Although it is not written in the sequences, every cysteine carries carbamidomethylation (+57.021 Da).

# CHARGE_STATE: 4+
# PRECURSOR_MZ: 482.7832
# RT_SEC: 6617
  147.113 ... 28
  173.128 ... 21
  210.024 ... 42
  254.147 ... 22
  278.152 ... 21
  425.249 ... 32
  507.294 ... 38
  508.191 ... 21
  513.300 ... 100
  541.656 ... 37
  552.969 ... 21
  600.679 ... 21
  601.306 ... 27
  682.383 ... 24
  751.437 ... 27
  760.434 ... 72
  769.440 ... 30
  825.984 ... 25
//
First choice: SLRPLDRRTIIESIMK - high
Mods: none; Calculated monoisotopic mass: 1927.1037 Da; Error: -0.0 ppm; Matched intensity: 53%; Bond coverage: 4 of 15; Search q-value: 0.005; Neutral mass: 1927.104 Da; Order taken from the database: S1-D6, R7-S13
Ions assigned: 513.300 [b13+++] | 760.434 [b13-H2O++] | 769.440 [b13++] | 147.113 [y1] | 825.984 [b14++] | 682.383 [b6] | 278.152 [y2] | 173.128 [a2]

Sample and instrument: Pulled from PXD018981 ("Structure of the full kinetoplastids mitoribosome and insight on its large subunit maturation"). Species in the dataset: Leishmania tarentolae and Trypanosoma cruzi cruzi. enzyme=trypsin. Analysis was carried out on Q Exactive.